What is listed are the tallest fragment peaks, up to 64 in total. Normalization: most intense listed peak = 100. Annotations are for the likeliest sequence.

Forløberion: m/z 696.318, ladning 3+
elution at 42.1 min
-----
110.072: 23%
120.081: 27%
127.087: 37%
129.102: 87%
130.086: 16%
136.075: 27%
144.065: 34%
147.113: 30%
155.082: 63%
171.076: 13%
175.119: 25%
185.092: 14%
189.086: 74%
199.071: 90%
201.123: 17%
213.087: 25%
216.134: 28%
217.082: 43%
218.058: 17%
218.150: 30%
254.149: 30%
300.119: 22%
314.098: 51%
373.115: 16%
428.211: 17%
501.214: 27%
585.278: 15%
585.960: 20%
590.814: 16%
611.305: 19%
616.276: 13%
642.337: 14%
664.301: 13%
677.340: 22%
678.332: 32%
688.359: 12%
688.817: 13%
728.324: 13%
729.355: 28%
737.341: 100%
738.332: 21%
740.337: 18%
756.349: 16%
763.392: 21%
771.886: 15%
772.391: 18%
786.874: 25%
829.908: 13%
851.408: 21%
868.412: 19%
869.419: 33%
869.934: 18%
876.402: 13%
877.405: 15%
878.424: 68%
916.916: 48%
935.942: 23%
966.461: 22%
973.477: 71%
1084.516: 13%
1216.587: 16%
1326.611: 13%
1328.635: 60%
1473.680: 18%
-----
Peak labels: 199.071 = b2-H2O+, 129.102 = y1-H2O+, 189.086 = a2+, 878.424 = y15++, 1328.635 = y11+, 314.098 = b3-H2O+, 217.082 = b2+, 869.419 = y15-H2O++, 147.113 = y1+, 218.150 = y2+, 120.081 = immonium F, 501.214 = b9-H2O++, 136.075 = immonium Y, 935.942 = y16++, 300.119 = internal-PDS, 763.392 = y13-H2O++, 611.305 = y5+, 868.412 = y7+, 772.391 = y13++, 740.337 = y6+, 428.211 = internal-PDSK, 201.123 = y2-NH3+, 130.086 = y1-NH3+, 829.908 = y14++
Sequences that fit:
- DTDPDSKP[Oxidation]FSLQETYEAK - 25%
Measured neutral mass: 2085.932 Da

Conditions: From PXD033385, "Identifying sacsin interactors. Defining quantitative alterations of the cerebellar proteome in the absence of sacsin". Organisms in this study: Homo sapiens and Mus musculus. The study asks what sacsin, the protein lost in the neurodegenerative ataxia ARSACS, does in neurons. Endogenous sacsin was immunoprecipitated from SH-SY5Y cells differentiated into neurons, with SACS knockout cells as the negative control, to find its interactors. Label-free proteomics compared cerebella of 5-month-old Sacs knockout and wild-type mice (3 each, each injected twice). The sample: strain: C57BL/6; material: cerebellum; genotype: Sacs knockout; extract: whole tissue lysate (8 M urea); method: Orbitrap Exploris 480. Proteins were digested with trypsin. Precursors were fragmented using HCD.